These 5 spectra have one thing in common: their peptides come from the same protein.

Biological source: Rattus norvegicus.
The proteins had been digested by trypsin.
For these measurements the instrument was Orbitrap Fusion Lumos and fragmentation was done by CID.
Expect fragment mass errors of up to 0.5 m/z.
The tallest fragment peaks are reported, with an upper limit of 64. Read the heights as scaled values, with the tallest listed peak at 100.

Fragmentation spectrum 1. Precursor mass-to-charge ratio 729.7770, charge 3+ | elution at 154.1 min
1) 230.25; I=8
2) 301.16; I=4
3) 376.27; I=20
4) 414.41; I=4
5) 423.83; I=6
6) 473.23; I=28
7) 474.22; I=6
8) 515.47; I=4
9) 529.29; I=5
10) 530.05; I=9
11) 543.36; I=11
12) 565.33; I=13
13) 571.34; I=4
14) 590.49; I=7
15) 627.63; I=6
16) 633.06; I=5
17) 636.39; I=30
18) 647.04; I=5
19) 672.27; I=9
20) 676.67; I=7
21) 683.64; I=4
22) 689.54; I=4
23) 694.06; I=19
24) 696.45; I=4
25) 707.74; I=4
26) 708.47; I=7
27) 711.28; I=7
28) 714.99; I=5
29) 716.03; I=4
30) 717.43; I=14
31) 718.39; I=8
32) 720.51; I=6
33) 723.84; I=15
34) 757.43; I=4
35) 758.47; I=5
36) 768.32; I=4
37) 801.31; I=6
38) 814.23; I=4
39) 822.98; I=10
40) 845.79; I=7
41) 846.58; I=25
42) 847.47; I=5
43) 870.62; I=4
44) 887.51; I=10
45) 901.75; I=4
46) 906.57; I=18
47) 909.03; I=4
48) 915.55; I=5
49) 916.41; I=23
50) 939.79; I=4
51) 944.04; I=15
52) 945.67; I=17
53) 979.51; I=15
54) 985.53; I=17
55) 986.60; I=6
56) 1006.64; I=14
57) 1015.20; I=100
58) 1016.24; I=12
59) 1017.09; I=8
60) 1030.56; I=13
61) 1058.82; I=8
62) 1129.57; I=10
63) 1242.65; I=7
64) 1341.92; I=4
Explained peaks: y1 at 376.27, y3 at 846.58, y3^2 at 423.83, y4 at 945.67, y5 at 1058.82, y5^2 at 530.05, y7^2 at 636.39, y8^2 at 694.06, y9^2 at 758.47, y10^2 at 822.98, y11^2 at 887.51, y12^2 at 944.04, b1 at 301.16, b2 at 414.41, b3 at 543.36, b4 at 672.27, b5 at 801.31, b6 at 916.41, b7 at 1030.56, b8 at 1129.57, b8^2 at 565.33, b9 at 1242.65, b12^2 at 906.57, precursor-H2O^3 at 723.84, y3 13C at 847.47
Ranking:
  [TMT6plex]-ALEEEDNVLVLK[TMT6plex]K[TMT6plex] [high, 99%]

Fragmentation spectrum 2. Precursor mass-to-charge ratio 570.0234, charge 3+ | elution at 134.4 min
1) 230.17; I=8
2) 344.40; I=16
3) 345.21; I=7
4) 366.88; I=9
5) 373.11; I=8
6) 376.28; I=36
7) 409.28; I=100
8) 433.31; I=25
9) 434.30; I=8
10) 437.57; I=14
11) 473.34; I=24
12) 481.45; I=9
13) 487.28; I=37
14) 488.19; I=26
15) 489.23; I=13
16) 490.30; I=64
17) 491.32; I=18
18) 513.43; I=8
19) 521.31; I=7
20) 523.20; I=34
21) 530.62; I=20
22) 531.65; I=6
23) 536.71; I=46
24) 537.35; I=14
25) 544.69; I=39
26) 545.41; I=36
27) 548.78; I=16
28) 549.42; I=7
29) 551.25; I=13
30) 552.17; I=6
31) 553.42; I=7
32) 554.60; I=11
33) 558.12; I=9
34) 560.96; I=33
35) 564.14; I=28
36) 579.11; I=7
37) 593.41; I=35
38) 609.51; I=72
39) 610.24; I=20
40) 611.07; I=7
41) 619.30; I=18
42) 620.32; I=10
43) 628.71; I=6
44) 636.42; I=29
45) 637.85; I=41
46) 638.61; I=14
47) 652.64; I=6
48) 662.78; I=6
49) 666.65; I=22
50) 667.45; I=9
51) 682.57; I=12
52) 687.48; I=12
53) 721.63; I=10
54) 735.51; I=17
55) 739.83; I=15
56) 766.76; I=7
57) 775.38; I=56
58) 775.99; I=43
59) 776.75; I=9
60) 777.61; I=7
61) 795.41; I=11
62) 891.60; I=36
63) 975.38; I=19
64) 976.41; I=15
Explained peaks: y1 at 376.28, y2 at 523.20, y3 at 636.42, y4 at 735.51, y6 at 891.60, y8^2 at 682.57, b3^2 at 409.28, b5^2 at 487.28, b6^2 at 536.71, b7^2 at 593.41, y3-NH3 at 619.30, precursor-H2O^3 at 564.14, y3-NH3 13C at 620.32
Ranking:
  [TMT6plex]-DK[TMT6plex]DGVVLFK[TMT6plex] [high, 99%]

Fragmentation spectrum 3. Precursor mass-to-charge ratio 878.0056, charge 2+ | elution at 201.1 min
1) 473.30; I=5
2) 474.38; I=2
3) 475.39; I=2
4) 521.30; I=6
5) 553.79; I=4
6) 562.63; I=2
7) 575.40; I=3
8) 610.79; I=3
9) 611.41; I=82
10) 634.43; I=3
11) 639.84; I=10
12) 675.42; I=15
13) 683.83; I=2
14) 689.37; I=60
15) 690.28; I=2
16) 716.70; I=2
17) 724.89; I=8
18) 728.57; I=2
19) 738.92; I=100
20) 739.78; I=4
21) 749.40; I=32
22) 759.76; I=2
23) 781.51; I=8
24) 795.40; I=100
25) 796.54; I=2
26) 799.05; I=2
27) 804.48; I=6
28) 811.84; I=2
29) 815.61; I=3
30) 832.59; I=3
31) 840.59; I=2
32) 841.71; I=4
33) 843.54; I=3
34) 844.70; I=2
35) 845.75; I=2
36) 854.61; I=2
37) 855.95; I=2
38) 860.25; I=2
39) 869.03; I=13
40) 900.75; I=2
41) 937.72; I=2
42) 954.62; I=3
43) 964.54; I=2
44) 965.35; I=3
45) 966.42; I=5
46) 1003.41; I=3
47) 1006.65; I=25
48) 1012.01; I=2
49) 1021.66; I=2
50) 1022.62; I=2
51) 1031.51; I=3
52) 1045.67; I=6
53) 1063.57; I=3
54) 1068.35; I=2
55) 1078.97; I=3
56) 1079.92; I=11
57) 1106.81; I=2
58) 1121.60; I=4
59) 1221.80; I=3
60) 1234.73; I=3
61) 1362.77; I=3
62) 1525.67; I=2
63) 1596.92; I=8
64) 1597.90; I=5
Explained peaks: y7 at 1006.65, y8 at 1121.60, y9 at 1234.73, y10 at 1362.77, b2 at 521.30, b3 at 634.43, b4 at 749.40, b5 at 1106.81, b6 at 1221.80, b6^2 at 611.41, b7^2 at 639.84, b8^2 at 689.37, b9^2 at 738.92, b10^2 at 795.40, precursor-H2O^2 at 869.03
Ranking:
  [TMT6plex]-YQLDK[TMT6plex]DGVVLF [high, 99%]

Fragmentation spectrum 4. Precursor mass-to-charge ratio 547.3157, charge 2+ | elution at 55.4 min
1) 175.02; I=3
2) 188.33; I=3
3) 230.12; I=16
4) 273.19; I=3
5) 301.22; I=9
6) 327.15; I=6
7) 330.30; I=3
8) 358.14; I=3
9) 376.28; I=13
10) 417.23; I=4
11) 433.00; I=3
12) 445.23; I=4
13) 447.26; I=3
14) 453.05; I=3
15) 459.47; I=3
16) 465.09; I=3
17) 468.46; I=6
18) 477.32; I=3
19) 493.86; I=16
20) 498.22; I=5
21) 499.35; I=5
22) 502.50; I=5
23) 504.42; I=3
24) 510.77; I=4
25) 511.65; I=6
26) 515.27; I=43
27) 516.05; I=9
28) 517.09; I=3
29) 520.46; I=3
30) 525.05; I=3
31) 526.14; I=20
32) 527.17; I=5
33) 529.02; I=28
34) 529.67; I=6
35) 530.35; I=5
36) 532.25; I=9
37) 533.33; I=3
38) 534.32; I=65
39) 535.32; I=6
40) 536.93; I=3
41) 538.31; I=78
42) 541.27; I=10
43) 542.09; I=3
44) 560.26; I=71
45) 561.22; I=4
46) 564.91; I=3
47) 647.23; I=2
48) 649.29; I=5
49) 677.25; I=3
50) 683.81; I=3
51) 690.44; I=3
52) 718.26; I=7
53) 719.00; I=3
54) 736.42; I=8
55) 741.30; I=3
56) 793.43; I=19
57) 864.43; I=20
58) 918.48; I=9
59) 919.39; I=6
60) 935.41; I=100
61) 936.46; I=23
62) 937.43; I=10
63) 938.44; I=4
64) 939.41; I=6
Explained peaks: y1 at 376.28, y2 at 447.26, y3 at 534.32, y4 at 649.29, y5 at 736.42, y6 at 793.43, b1 at 301.22, b2 at 358.14, b3 at 445.23, b4 at 560.26, b5 at 647.23, b6 at 718.26, a1 at 273.19, a2 at 330.30, a3 at 417.23, a4 at 532.25, precursor-H2O^2 at 538.31, y3 13C at 535.32, b4 13C at 561.22
Ranking:
  [TMT6plex]-AGSDSAK[TMT6plex] [high, 99%]

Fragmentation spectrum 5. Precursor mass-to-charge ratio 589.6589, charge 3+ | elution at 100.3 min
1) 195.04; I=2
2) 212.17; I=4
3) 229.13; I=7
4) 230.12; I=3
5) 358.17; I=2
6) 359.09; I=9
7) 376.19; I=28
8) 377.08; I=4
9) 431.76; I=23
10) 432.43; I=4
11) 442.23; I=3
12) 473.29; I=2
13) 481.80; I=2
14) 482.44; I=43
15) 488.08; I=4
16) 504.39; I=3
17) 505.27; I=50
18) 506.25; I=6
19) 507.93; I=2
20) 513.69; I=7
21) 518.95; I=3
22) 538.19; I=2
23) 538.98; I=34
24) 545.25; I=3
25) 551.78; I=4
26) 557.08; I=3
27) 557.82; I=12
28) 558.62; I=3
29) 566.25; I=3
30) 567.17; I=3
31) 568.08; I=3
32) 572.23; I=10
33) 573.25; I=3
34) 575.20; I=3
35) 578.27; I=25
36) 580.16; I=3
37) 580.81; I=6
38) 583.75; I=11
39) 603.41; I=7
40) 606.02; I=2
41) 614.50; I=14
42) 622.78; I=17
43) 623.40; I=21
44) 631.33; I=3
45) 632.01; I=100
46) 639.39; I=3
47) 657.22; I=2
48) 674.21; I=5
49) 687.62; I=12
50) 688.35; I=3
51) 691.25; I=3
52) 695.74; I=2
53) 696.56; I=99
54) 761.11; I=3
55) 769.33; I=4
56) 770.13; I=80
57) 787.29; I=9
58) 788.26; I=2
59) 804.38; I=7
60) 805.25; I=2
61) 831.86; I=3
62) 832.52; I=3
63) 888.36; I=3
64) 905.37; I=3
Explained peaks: y3^2 at 431.76, y4^2 at 482.44, y5^2 at 538.98, y6^2 at 603.41, y9^2 at 770.13, b2 at 229.13, b3 at 376.19, b6 at 691.25, b7 at 804.38, b8 at 905.37, b3-NH3 at 359.09, b4 or y2 at 505.27, b9-H2O^2 or y7-H2O^2 at 622.78, b9^2 or y7^2 at 632.01, b10-H2O^2 or y8-H2O^2 at 687.62, y8^2 or b10^2 at 696.56, precursor-H2O^3 at 583.75, b3 13C at 377.08, b7 13C at 805.25
Ranking:
  NNFEGEITK[TMT6plex]EK[TMT6plex] [high, 99%]

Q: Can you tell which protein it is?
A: Protein disulfide-isomerase (P4hb, P04785).

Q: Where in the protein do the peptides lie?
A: ALEEEDNVLVLKK (21-33), AGSDSAK (166-172), YQLDKDGVVLF (198-208), DKDGVVLFK (201-209), NNFEGEITKEK (216-226).

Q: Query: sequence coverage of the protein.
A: Sequence coverage: 43/509 residues, 8%.